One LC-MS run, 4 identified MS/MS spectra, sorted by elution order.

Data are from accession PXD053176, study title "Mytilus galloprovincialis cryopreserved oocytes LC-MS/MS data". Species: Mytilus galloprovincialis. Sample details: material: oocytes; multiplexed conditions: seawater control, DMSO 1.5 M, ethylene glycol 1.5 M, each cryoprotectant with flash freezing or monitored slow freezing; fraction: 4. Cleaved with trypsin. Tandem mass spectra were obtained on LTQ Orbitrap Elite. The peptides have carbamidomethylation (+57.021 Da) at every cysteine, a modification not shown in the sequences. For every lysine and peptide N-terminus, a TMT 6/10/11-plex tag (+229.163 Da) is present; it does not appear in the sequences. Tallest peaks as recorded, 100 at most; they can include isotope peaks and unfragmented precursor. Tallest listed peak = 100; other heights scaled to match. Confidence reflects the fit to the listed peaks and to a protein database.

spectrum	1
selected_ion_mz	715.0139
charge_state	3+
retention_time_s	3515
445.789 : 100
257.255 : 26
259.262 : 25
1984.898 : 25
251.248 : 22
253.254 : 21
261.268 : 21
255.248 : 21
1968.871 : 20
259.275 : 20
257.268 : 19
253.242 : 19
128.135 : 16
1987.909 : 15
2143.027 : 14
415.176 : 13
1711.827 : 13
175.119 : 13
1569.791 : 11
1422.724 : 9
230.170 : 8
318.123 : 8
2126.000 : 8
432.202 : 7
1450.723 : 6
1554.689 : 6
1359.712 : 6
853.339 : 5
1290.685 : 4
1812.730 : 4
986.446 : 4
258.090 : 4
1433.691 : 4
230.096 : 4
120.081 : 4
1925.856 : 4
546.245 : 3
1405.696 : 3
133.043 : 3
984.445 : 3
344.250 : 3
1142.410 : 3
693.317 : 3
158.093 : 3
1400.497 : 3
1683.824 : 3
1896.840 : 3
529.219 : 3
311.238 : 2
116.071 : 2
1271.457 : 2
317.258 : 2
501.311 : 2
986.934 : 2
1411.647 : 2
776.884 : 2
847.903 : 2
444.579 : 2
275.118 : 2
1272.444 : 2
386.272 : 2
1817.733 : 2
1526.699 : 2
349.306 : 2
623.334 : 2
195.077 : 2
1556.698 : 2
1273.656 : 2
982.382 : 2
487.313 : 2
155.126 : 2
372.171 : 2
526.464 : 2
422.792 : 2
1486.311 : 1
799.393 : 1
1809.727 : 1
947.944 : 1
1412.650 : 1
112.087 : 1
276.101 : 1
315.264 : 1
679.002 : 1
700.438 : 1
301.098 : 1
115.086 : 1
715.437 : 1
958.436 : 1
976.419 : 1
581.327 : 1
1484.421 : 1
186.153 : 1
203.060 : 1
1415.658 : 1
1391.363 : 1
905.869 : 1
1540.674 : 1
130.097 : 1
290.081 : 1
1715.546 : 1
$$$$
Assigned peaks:
m/z 175.119: y1+ +R
m/z 432.202: y3+ +PC
m/z 546.245: y4+ +N
m/z 693.317: y5+ +F
m/z 853.339: y6+ +C
m/z 982.382: y7+ +E
m/z 1142.410: y8+ +C
m/z 1271.457: y9+ +E
m/z 1400.497: y10+ +E
m/z 386.272: b1+ +R
m/z 501.311: b4++ +KEE
m/z 581.327: b5++ +C
m/z 1290.685: b6+ +E
m/z 1450.723: b7+ +C
m/z 799.393: b8++ +F
m/z 1711.827: b9+ +N
m/z 158.093: y1-NH3+
m/z 318.123: y2-NH3+
m/z 415.176: y3-NH3+
m/z 529.219: y4-NH3+
m/z 1273.656: b6-NH3+
m/z 1433.691: b7-NH3+
m/z 847.903: b9-NH3++
m/z 1422.724: a7+
m/z 1683.824: a9+
m/z 2143.027: parent+
m/z 112.087: imm(R-NH3)
m/z 120.081: imm(F)
m/z 133.043: imm(C(cam))
m/z 230.170: tag ion
m/z 128.135: tag reporter
Rank 1: RKEECECFNPCR (confidence 99%)
Precursor error: +1.1 ppm; Bond coverage: 10 of 11; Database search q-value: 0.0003

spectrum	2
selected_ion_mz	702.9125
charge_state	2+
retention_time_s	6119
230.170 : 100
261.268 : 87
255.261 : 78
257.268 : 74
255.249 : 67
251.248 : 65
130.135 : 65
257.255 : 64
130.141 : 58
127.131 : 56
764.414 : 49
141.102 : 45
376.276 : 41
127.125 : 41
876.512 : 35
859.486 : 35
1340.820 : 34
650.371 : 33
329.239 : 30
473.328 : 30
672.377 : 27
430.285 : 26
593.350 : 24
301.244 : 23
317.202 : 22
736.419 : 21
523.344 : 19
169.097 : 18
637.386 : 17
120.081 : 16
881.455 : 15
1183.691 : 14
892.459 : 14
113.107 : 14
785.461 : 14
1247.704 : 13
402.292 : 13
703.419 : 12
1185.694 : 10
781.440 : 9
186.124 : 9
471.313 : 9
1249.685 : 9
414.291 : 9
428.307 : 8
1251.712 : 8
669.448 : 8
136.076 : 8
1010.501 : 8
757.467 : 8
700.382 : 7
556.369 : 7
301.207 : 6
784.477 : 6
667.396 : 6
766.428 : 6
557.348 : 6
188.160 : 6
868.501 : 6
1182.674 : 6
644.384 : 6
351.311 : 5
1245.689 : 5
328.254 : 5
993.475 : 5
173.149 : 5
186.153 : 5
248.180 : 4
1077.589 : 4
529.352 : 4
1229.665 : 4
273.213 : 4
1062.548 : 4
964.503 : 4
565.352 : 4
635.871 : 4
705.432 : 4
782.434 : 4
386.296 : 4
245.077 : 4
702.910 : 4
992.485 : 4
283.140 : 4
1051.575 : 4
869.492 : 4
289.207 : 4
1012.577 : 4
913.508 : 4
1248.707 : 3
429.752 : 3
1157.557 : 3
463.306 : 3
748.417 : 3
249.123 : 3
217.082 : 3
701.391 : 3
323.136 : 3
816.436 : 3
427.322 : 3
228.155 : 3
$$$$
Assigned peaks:
m/z 376.276: y1+ +K
m/z 473.328: y2+ +P
m/z 329.239: b1+ +V
m/z 428.307: b2+ +V
m/z 557.348: b3+ +E
m/z 672.377: b4+ +D
m/z 785.461: b5+ +L
m/z 556.369: y3-CH4SO+
m/z 669.448: y4-CH4SO+
m/z 784.477: y5-CH4SO+
m/z 868.501: b6-CH4SO+
m/z 301.244: a1+
m/z 529.352: a3+
m/z 644.384: a4+
m/z 757.467: a5+
m/z 702.910: parent++
m/z 230.170: tag ion
m/z 127.125: tag reporter
m/z 127.131: tag reporter
m/z 130.135: tag reporter
m/z 130.141: tag reporter
Rank 1: VVEDLM[Oxidation]PK (confidence 90%)
Precursor error: +0.3 ppm; Bond coverage: 7 of 7; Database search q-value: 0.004

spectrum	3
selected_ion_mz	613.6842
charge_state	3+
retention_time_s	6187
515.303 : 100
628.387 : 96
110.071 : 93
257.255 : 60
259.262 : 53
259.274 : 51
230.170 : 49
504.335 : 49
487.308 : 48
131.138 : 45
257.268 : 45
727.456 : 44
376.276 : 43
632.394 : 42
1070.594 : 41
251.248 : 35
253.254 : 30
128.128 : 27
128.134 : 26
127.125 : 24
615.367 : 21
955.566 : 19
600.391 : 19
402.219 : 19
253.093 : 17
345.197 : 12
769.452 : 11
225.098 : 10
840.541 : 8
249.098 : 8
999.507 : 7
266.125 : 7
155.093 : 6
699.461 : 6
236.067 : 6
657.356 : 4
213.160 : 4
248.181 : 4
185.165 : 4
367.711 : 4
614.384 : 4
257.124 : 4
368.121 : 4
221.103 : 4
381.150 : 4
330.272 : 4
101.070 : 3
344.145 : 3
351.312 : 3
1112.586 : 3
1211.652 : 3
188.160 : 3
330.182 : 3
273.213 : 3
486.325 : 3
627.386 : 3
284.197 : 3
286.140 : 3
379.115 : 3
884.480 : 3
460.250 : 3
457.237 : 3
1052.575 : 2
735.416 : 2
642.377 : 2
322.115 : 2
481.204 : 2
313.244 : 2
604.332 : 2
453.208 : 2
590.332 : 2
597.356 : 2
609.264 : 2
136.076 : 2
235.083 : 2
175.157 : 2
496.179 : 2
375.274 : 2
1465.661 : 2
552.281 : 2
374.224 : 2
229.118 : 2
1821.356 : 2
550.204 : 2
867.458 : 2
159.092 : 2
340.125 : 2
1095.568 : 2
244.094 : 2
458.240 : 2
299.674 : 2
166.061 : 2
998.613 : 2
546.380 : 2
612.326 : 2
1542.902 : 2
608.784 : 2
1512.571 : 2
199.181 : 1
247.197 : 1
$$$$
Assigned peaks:
m/z 376.276: y1+ +K
m/z 504.335: y2+ +Q
m/z 632.394: y3+ +Q
m/z 769.452: y4+ +H
m/z 884.480: y5+ +D
m/z 999.507: y6+ +D
m/z 1112.586: y7+ +L
m/z 345.197: b1+ +D
m/z 402.219: b2+ +G
m/z 727.456: b5+ +VII
m/z 840.541: b6+ +L
m/z 955.566: b7+ +D
m/z 1070.594: b8+ +D
m/z 604.332: b9++ +H
m/z 486.325: y2-H2O+
m/z 487.308: y2-NH3+
m/z 614.384: y3-H2O+
m/z 615.367: y3-NH3+
m/z 867.458: y5-NH3+
m/z 1095.568: y7-NH3+
m/z 1052.575: b8-H2O+
m/z 374.224: a2+
m/z 699.461: a5+
m/z 344.145: internal-LDD
m/z 368.121: internal-DDH
m/z 381.150: internal-DHQ
m/z 481.204: internal-LDDH
m/z 496.179: internal-DDHQ
m/z 101.070: imm(Q)
m/z 110.071: imm(H)
m/z 230.170: tag ion
m/z 127.125: tag reporter
m/z 128.128: tag reporter
m/z 128.134: tag reporter
m/z 131.138: tag reporter
Rank 1: DGVIILDDHQQK (confidence 90%); else DGIVILDDHQQK (confidence 10%)
The order of two neighbouring residues is in doubt.
Precursor error: +0.2 ppm; Bond coverage: 9 of 11; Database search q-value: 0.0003

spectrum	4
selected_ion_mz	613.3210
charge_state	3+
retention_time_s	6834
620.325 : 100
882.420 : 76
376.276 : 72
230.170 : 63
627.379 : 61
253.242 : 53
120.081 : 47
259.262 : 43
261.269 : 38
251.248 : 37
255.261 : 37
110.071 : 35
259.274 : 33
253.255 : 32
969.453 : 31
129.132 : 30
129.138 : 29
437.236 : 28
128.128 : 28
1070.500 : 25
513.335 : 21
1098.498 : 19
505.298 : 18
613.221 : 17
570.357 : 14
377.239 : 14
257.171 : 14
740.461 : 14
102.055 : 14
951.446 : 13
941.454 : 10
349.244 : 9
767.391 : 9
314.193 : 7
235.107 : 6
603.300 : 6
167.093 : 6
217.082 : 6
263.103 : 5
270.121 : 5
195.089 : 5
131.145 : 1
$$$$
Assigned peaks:
m/z 376.276: y1+ +K
m/z 513.335: y2+ +H
m/z 257.171: y2++
m/z 570.357: y3+ +G
m/z 627.379: y4+ +G
m/z 314.193: y4++
m/z 740.461: y5+ +L
m/z 377.239: b1+ +F
m/z 505.298: b2+ +Q
m/z 620.325: b3+ +D
m/z 767.391: b4+ +F
m/z 882.420: b5+ +D
m/z 969.453: b6+ +S
m/z 1098.498: b7+ +E
m/z 603.300: b3-NH3+
m/z 951.446: b6-H2O+
m/z 349.244: a1+
m/z 941.454: a6+
m/z 1070.500: a7+
m/z 167.093: internal-GH-CO
m/z 195.089: internal-GH
m/z 217.082: internal-SE
m/z 235.107: internal-DF-CO
m/z 263.103: internal-DF
m/z 102.055: imm(E)
m/z 110.071: imm(H)
m/z 120.081: imm(F)
m/z 230.170: tag ion
m/z 128.128: tag reporter
m/z 129.132: tag reporter
m/z 129.138: tag reporter
m/z 131.145: tag reporter
Rank 1: FQDFDSELGGHK (confidence 99%)
Precursor error: -0.0 ppm; Bond coverage: 11 of 11; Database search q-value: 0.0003